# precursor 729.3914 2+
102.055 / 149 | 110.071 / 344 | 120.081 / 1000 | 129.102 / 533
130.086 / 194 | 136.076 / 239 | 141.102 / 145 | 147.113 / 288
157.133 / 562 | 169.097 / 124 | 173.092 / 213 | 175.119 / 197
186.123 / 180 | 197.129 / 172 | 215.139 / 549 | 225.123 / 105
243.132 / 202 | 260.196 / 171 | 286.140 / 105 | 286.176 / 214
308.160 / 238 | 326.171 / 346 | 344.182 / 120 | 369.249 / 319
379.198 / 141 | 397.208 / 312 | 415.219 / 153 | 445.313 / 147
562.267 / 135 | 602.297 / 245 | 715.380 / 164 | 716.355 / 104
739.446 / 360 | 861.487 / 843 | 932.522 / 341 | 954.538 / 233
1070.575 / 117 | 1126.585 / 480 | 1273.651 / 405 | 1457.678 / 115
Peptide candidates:
- ALFGDNTPRPELK, probability 0.99
Monoisotopic mass: 1456.7674 Da; Precursor error: +0.6 ppm; Bonds covered: 6 of 12; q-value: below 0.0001; Measured neutral mass: 1456.768 Da
Identified fragments:
immonium F 120.08
a2 157.13
y1-H2O 129.10
y10 1126.59
y11 1273.65
y6 739.45
y1 147.11
y8 954.54
y1-NH3 130.09
y2 260.20
immonium E 102.06

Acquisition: In terms of species, the sample is from Schistosoma mansoni. Proteins were proteolysed with trypsin.